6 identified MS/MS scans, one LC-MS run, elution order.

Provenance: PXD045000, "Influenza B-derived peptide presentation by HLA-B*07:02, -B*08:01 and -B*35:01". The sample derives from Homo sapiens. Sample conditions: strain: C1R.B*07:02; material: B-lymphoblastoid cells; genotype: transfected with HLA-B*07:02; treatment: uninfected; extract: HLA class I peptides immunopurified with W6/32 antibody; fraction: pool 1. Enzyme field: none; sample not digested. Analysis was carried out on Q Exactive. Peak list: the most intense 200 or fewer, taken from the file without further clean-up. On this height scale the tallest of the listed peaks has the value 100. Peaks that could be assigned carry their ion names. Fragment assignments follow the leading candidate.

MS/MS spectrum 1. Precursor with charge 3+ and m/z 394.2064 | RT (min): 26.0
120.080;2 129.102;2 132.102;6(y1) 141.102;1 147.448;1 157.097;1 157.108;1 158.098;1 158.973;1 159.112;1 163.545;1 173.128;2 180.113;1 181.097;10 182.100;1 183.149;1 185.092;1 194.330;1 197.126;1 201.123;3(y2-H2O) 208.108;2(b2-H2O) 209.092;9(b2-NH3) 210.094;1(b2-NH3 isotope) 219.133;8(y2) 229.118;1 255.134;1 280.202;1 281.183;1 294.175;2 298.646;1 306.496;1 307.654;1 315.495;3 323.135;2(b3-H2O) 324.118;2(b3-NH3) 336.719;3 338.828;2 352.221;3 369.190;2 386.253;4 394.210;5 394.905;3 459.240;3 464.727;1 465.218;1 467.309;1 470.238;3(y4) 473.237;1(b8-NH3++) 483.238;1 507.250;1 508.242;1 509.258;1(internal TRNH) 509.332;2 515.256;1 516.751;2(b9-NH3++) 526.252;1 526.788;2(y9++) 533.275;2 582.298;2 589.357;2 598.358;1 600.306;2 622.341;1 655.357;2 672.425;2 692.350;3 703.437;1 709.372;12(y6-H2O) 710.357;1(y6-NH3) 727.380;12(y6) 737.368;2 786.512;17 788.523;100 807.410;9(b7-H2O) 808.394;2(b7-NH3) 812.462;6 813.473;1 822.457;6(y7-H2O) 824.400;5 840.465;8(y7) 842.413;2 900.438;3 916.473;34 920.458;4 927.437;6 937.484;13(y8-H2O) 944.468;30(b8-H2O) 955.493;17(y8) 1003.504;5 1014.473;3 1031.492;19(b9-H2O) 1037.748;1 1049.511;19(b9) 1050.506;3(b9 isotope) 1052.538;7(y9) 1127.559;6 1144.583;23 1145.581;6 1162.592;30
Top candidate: QPDLTRNHSL (high)

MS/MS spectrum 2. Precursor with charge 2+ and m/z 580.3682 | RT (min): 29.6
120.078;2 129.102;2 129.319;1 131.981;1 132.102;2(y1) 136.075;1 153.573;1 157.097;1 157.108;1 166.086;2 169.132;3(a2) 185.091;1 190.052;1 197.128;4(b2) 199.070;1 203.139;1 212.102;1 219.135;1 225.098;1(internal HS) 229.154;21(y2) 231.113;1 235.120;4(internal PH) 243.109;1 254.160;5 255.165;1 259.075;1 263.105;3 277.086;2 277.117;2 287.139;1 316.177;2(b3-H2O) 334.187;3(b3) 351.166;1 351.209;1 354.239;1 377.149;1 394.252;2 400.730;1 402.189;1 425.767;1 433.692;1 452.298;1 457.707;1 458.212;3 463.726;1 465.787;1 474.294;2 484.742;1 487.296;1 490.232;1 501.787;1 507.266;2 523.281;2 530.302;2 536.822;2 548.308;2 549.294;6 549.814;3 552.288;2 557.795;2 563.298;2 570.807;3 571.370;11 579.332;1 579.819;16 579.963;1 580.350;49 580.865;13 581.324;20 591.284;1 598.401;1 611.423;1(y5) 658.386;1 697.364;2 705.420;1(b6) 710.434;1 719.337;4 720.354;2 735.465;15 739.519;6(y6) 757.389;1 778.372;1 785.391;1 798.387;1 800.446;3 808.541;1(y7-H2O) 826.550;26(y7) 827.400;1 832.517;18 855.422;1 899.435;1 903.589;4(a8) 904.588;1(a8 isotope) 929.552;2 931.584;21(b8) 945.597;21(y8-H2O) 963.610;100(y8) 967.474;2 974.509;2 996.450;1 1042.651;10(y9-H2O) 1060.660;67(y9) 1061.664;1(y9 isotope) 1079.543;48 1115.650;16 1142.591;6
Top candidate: VPHSKRLLPL (high)

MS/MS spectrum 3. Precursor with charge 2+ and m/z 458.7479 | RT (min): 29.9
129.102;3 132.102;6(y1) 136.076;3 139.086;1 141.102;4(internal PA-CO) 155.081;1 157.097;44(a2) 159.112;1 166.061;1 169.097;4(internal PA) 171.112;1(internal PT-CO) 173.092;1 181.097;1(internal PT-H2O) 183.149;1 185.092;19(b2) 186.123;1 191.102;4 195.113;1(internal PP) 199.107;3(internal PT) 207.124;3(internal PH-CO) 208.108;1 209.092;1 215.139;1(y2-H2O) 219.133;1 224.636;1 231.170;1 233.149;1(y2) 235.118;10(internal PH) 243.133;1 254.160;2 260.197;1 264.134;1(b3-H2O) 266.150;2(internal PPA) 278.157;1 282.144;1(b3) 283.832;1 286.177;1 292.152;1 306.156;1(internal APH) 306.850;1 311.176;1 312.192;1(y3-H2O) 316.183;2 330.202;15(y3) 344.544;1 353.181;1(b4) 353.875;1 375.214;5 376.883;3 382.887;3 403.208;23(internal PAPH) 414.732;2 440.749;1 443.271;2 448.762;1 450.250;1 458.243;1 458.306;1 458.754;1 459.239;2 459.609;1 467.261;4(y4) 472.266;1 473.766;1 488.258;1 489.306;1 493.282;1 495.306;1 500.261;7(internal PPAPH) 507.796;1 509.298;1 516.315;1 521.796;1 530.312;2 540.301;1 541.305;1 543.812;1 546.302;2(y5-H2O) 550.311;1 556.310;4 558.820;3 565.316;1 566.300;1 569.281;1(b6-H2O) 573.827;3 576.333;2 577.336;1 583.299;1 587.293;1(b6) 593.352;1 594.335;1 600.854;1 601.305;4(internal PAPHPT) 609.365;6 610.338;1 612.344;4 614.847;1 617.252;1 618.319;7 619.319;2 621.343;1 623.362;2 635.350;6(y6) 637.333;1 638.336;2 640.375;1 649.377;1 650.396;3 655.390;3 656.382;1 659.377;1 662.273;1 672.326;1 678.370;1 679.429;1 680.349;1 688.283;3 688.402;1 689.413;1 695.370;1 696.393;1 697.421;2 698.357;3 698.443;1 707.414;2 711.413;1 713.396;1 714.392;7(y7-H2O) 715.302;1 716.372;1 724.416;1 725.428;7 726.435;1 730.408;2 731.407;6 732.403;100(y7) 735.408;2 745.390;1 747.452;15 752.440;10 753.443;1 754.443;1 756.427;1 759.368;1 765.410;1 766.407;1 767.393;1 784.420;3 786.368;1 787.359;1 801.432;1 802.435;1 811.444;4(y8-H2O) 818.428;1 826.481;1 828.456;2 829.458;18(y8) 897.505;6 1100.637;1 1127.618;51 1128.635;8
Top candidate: SPPAPHPTL (high)

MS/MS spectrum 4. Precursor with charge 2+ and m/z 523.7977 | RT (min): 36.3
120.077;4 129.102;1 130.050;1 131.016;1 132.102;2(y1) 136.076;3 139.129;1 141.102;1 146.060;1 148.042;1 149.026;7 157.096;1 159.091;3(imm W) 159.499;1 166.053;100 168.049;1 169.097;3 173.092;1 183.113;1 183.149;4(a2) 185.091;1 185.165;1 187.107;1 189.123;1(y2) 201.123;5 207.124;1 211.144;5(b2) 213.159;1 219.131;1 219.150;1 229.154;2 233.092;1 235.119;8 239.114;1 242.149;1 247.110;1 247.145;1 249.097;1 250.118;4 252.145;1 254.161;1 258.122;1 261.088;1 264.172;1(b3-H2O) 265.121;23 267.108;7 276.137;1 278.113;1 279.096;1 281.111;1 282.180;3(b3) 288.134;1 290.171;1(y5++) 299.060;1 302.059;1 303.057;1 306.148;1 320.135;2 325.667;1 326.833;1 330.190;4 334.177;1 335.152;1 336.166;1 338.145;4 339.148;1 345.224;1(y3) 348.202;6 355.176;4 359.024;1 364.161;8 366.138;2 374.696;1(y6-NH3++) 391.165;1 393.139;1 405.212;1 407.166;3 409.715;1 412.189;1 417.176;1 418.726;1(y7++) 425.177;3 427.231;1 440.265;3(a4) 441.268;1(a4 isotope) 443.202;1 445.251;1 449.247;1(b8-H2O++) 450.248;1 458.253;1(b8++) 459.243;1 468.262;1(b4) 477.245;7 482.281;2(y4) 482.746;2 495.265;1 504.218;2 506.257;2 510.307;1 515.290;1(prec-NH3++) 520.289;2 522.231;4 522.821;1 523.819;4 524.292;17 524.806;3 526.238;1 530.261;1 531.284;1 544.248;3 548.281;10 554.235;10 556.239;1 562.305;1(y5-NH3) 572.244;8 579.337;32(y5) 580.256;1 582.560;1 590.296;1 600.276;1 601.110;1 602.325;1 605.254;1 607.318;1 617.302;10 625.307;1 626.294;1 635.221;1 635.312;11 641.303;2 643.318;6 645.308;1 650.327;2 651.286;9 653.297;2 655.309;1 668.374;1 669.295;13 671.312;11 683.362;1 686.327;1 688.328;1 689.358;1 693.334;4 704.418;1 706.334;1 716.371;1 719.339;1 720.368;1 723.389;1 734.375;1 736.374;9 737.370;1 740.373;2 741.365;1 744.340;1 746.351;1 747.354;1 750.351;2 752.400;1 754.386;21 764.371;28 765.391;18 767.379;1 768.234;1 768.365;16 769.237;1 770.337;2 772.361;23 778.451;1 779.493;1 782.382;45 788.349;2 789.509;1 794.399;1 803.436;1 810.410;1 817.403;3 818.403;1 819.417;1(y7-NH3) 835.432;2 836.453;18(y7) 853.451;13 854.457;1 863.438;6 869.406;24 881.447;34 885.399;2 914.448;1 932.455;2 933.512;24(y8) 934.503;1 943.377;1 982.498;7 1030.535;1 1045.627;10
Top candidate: LPAWPHRGL (fairly high)

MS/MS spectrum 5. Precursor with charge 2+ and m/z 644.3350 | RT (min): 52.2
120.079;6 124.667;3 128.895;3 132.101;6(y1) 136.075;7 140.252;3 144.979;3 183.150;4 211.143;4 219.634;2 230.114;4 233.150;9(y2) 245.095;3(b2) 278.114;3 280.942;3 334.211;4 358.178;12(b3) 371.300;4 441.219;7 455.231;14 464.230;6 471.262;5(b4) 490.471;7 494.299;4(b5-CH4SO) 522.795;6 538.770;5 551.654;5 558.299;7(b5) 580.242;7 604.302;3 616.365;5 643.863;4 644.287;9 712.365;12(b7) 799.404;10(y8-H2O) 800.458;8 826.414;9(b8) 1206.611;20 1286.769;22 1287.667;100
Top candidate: M(ox)PILSPGNTQTL (high)

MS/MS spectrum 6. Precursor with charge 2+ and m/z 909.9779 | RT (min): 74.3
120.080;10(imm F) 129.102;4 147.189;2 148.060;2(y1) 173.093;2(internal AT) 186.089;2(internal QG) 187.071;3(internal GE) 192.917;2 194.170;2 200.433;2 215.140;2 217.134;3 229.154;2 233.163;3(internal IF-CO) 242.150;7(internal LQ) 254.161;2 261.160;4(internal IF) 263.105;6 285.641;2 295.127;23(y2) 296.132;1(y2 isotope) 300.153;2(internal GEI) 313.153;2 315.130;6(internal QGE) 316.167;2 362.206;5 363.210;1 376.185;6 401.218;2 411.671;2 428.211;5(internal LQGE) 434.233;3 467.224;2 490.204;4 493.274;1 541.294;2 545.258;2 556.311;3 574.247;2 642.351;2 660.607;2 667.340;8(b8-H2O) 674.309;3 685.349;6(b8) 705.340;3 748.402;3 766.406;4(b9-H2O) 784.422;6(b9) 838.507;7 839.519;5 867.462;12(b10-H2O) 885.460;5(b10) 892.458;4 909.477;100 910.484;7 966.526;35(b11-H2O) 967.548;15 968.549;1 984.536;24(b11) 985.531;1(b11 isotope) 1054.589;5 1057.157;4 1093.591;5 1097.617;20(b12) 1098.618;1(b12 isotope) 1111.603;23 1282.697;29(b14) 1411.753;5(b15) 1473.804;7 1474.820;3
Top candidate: VPSGAATTVTVLQGEIFE (high)